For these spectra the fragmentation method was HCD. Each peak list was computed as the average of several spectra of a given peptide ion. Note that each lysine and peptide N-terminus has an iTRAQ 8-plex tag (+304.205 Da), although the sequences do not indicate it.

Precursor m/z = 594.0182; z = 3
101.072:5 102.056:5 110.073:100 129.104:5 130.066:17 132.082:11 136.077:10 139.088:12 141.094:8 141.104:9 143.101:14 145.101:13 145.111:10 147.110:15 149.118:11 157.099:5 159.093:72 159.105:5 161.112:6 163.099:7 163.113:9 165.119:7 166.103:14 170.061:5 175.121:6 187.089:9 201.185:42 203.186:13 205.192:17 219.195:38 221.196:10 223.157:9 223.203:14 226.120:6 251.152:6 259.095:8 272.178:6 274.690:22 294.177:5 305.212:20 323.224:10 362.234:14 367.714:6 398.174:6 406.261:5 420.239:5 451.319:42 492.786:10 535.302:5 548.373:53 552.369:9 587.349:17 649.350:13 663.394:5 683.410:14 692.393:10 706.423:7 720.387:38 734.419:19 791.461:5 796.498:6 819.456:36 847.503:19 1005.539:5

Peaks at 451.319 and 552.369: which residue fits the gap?
Subtraction gives 101.050, which matches the residue mass of threonine (T) (101.048).

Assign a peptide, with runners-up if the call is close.
GPQFLHIMTK
Certainty: confident

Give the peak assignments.
mz,ion
451.319,y1 +K
552.369,y2 +T
683.410,y3 +M
796.498,y4 +I
362.234,b1 +G
587.349,b3 +PQ
734.419,b4 +F
847.503,b5 +L
492.786,b6²⁺ +H
706.423,a4
101.072,Imm-Q
110.073,Imm-H
305.212,intact tag

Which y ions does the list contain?
y1, y2, y3 and y4.

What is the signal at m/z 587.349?
m/z 587.349 is identified as b3, representing the first 3 residues (GPQ), charge 1+.

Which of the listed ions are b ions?
b1, b3, b4, b5 and b6.